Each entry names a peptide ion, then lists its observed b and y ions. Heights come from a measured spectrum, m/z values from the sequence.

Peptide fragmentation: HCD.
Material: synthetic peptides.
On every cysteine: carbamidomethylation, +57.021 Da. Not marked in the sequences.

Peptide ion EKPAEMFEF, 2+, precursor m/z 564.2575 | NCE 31
(166.086, 100.0) y1
(258.145, 9.1) b2
(295.129, 8.0) y2
(343.663, 0.7) b6^2
(417.197, 1.2) b7^2
(426.235, 3.7) b4
(442.197, 3.1) y3
(555.277, 8.6) b5
(573.238, 1.3) y4
(686.318, 19.1) b6
(833.386, 15.3) b7
(870.370, 10.4) y7
(962.429, 15.1) b8
(998.465, 0.7) y8

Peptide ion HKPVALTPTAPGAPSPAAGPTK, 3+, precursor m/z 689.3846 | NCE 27
(147.113, 2.5) y1
(266.161, 8.4) b2
(321.184, 2.8) y7^2
(345.213, 1.0) y3
(374.229, 3.7) b7^2
(402.235, 5.6) y4
(413.227, 15.6) y9^2
(422.756, 4.3) b8^2
(448.745, 3.3) y10^2
(462.282, 1.2) b4
(473.272, 10.8) y5
(473.279, 10.8) b9^2
(508.798, 27.8) b10^2
(525.783, 100.0) y12^2
(533.319, 1.5) b5
(557.324, 2.8) b11^2
(561.301, 11.8) y13^2
(585.835, 8.3) b12^2
(621.354, 17.7) b13^2
(641.362, 12.3) y7
(646.404, 6.2) b6
(660.351, 21.0) y15^2
(710.875, 2.2) y16^2
(728.394, 4.5) y8
(747.451, 25.9) b7
(825.446, 72.5) y9
(896.484, 7.2) y10
(945.552, 3.6) b9
(953.505, 14.4) y11
(1016.589, 35.5) b10
(1050.558, 77.5) y12
(1121.595, 4.5) y13
(1222.643, 2.3) y14
(1241.700, 4.2) b13

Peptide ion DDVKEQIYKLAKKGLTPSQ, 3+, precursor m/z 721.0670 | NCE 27
(147.076, 42.2) y1
(231.061, 13.2) b2
(234.108, 12.1) y2
(330.130, 7.8) b3
(331.161, 88.4) y3
(432.209, 11.4) y4
(458.225, 2.0) b4
(465.274, 2.2) y9^2
(521.816, 6.6) y10^2
(560.288, 2.7) b9^2
(585.864, 5.6) y11^2
(587.267, 6.5) b5
(616.830, 11.9) b10^2
(652.348, 7.2) b11^2
(667.396, 6.0) y12^2
(716.396, 12.6) b12^2
(723.938, 3.2) y13^2
(730.409, 8.1) y7
(780.443, 9.2) b13^2
(787.967, 10.0) y14^2
(828.410, 14.4) b7
(852.488, 33.9) y15^2
(858.504, 11.3) y8
(865.496, 19.9) b15^2
(916.020, 81.4) b16^2
(916.536, 100.0) y16^2
(929.541, 19.2) y9
(964.546, 3.9) b17^2
(966.070, 5.3) y17^2
(991.473, 12.0) b8
(1008.062, 26.8) b18^2
(1042.625, 14.1) y10
(1119.568, 6.1) b9
(1170.720, 4.2) y11
(1232.652, 2.4) b10

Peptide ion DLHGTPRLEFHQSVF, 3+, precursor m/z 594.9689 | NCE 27
(166.086, 100.0) y1
(229.118, 15.6) b2
(265.155, 18.0) y2
(366.177, 32.6) b3
(510.267, 6.7) b9^2
(583.801, 8.5) b10^2
(652.331, 47.9) b11^2
(709.365, 50.8) y12^2
(716.360, 38.3) b12^2
(759.876, 36.1) b13^2
(777.894, 38.8) y13^2
(809.410, 11.8) b14^2

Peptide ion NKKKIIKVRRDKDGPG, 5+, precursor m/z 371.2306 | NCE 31
(173.092, 56.2) y2
(230.114, 23.5) y3
(250.171, 23.7) b4^2
(414.242, 100.0) y11^3
(451.937, 85.7) y12^3
(494.635, 42.4) y13^3
(537.334, 31.8) y14^3
(564.318, 48.0) y10^2
(620.860, 71.3) y11^2
(677.402, 40.3) y12^2
(741.449, 21.2) y13^2

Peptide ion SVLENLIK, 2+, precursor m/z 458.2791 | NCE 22
(147.113, 3.2) y1
(187.108, 33.3) b2
(260.197, 1.4) y2
(300.192, 3.1) b3
(365.229, 11.0) y6^2
(373.281, 0.5) y3
(414.763, 2.2) y7^2
(429.234, 0.5) b4
(487.324, 3.4) y4
(543.277, 0.3) b5
(616.366, 14.5) y5
(656.361, 0.9) b6
(729.451, 100.0) y6
(769.445, 0.5) b7
(828.519, 0.8) y7

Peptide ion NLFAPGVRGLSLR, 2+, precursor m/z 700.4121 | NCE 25
(228.134, 62.8) b2
(288.203, 12.9) y2
(375.203, 100.0) b3
(446.240, 36.0) b4
(477.796, 37.4) y9^2
(513.314, 21.9) y10^2
(545.341, 22.1) y5
(586.849, 36.1) y11^2
(699.382, 11.3) b7
(855.484, 26.1) b8
(954.584, 20.6) y9
(1172.690, 10.7) y11
(1225.705, 71.2) b12

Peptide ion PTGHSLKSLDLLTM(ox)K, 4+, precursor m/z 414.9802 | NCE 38
(147.113, 55.0) y1
(197.098, 18.0) b4^2
(199.108, 25.7) b2
(256.129, 9.5) b3
(270.149, 8.2) b8^3
(294.148, 60.1) y2
(361.203, 10.6) b7^2
(393.188, 20.6) b4
(395.196, 100.0) y3
(404.719, 13.7) b8^2
(461.261, 12.2) b9^2
(480.220, 23.4) b5
(508.280, 34.7) y4
(518.775, 20.1) b10^2
(593.304, 20.9) b6
(621.364, 9.4) y5
(721.399, 13.3) b7
(808.431, 14.6) b8

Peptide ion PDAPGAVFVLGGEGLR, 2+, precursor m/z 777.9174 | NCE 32
(175.119, 49.9) y1
(213.087, 68.4) b2
(284.124, 68.1) b3
(509.235, 43.6) b6
(588.310, 61.2) y6
(636.359, 33.0) y13^2
(701.394, 42.5) y7
(800.462, 32.7) y8
(947.531, 100.0) y9
(1046.599, 47.3) y10
(1117.636, 28.0) y11
(1174.658, 41.7) y12
(1271.711, 75.1) y13

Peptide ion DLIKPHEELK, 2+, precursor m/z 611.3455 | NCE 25
(147.113, 12.5) y1
(229.118, 45.6) b2
(260.197, 27.6) y2
(342.202, 22.2) b3
(376.701, 1.3) y6^2
(389.239, 6.5) y3
(417.229, 1.4) b7^2
(440.748, 21.2) y7^2
(470.297, 1.9) b4
(481.751, 16.7) b8^2
(497.290, 29.0) y8^2
(518.282, 5.2) y4
(538.293, 19.4) b9^2
(553.832, 25.2) y9^2
(567.350, 1.3) b5
(655.341, 5.7) y5
(704.409, 3.7) b6
(752.394, 100.0) y6
(833.452, 5.1) b7
(880.489, 34.5) y7
(962.494, 19.5) b8
(993.573, 12.3) y8
(1075.578, 12.4) b9

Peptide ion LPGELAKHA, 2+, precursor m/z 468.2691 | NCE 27
(211.144, 4.2) b2
(227.114, 9.2) y2
(268.166, 0.7) b3
(355.209, 1.6) y3
(363.201, 3.2) y7^2
(397.208, 3.5) b4
(411.727, 100.0) y8^2
(423.745, 4.5) b8^2
(426.246, 2.8) y4
(510.292, 0.9) b5
(539.330, 3.4) y5
(581.329, 1.2) b6
(668.373, 1.9) y6
(709.424, 2.9) b7
(725.394, 16.9) y7
(822.447, 10.2) y8

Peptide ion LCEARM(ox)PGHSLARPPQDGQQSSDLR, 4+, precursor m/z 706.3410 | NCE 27
(175.119, 6.4) y1
(274.122, 10.5) b2
(288.203, 100.0) y2
(466.210, 5.7) b8^2
(534.739, 22.4) b9^2
(577.294, 7.9) y5
(578.255, 12.8) b10^2
(631.317, 12.9) y17^3
(644.977, 21.9) b17^3
(670.316, 6.2) b12^2
(748.366, 9.4) b13^2
(749.357, 8.0) b20^3
(777.338, 6.8) b6
(777.885, 7.1) y14^2
(778.367, 13.2) b21^3
(807.400, 10.4) y22^3
(834.427, 17.0) y15^2
(845.720, 73.2) b23^3
(850.414, 40.2) y23^3
(877.943, 54.4) y16^2
(890.433, 17.4) y8
(903.758, 7.5) y24^3
(946.472, 13.4) y17^2
(1059.502, 7.3) b19^2

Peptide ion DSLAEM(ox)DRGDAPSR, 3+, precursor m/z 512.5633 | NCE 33
(175.119, 5.4) y1
(203.066, 12.5) b2
(316.150, 4.6) b3
(359.204, 3.2) y3
(379.699, 7.3) y7^2
(430.241, 21.1) y4
(437.212, 4.4) y8^2
(510.730, 11.9) y9^2
(575.251, 36.5) y10^2
(602.289, 5.4) y6
(610.770, 100.0) y11^2
(667.312, 24.5) y12^2
(710.828, 1.8) y13^2